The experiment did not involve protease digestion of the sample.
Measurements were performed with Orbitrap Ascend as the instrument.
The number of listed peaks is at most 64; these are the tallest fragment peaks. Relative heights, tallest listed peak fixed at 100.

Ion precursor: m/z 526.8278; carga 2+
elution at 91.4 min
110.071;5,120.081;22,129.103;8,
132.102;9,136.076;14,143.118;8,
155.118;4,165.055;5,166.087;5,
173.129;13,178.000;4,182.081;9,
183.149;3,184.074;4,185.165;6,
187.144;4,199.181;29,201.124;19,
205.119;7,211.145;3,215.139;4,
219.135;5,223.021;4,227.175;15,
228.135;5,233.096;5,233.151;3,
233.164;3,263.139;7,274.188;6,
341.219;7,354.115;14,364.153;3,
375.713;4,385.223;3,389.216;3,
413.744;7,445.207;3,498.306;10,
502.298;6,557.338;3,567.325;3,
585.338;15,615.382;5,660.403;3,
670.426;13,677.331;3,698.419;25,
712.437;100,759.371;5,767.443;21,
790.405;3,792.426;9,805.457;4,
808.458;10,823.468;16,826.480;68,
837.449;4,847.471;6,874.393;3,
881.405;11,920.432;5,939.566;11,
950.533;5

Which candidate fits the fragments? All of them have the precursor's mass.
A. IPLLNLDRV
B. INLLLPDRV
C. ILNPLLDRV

Best fit: C
Ion matches (b and y): 5 for A, 6 for B and 10 for C.

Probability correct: 99%
Fragment matches:
183.149 → internal PL-CO
199.181 → a2
211.145 → internal PL
227.175 → b2
228.135 → internal LN
274.188 → y2
341.219 → b3
385.223 → internal LDR
389.216 → y3
413.744 → y7++
498.306 → internal LLDR
502.298 → y4
615.382 → y5
712.437 → y6
826.480 → y7
939.566 → y8